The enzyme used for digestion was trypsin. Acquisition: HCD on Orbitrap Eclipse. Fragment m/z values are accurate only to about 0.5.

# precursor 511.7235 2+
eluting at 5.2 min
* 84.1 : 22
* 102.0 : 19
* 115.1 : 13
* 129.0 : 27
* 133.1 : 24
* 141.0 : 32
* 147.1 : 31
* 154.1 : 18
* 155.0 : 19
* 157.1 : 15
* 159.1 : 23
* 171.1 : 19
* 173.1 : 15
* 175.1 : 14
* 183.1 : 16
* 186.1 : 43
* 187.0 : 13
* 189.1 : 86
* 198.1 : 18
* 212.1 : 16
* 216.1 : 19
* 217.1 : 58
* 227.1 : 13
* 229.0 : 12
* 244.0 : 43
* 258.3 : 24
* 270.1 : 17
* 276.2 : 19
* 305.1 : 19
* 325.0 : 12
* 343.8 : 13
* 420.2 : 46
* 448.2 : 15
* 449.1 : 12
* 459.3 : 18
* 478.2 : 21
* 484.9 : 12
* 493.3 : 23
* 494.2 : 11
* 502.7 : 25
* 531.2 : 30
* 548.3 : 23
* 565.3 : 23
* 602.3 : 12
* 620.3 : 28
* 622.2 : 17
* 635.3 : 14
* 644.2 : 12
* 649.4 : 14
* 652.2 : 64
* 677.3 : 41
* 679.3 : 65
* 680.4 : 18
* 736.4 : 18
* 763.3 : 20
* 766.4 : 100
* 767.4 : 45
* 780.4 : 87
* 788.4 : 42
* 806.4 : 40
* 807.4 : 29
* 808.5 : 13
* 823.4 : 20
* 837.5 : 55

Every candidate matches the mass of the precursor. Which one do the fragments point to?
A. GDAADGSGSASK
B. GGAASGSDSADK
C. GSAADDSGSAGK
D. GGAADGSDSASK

It is B, GGAASGSDSADK. Match counts for b and y ions: 5 for A, 9 for B, 4 for C and 6 for D.

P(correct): 99%
Fragment annotation:
m/z 147.1: y_1
m/z 420.2: y_4
m/z 622.2: y_6
m/z 679.3: y_7
m/z 766.4: y_8
m/z 837.5: y_9
m/z 115.1: b_2
m/z 186.1: b_3
m/z 502.7: p-H2O²⁺
m/z 680.4: y_7 M+1
m/z 767.4: y_8 M+1